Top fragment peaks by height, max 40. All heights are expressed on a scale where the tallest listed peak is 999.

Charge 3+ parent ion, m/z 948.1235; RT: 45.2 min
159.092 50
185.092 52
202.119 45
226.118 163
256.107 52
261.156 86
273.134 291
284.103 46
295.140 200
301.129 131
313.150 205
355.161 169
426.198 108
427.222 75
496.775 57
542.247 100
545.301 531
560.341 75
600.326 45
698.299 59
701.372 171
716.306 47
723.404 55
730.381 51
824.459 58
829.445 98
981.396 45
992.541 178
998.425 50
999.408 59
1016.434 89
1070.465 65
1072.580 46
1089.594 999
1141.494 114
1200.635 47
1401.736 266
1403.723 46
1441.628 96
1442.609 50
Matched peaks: {"y(2) +NK": 261.156, "y(5) +SLV": 560.341, "y(6) +Y": 723.404, "y(7) +T": 824.459, "y(9) +PA": 992.541, "y(9)^2": 496.775, "y(10) +P": 1089.594, "y(10)^2": 545.301, "y(13) +PSQ": 1401.736, "y(13)^2": 701.372, "b(2) +NW": 301.129, "b(9)": 1016.434, "b(13)": 1441.628, "y(11)-NH3": 1200.635, "y(11)-H2O^2": 600.326, "b(2)-NH3": 284.103, "b(9)-H2O": 998.425, "b(9)-NH3": 999.408, "a(2)": 273.134, "internal-PS": 185.092, "internal-PQ": 226.118, "internal-SPQ-H2O": 295.140, "internal-SPQ": 313.150, "internal-PQE": 355.161, "internal-PQEA": 426.198, "internal-PSLE": 427.222, "internal-PSLED": 542.247, "W immonium": 159.092}
Hits: {"NWPSLEDSSPQEAPSQPPATYSLVNK": 0.90}
Modifications: none
Precursor mass error: +1.0 ppm
Taxon: Homo sapiens
Neutral mass: 2841.349 Da
Residues whose order the peaks leave open: N1-W2, P3-S9, P10-A13, P14-Q16, P18-A19, S22-V24, N25-K26

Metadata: Source species: Homo sapiens. The proteins had been digested by trypsin. Which fragmentation method? HCD.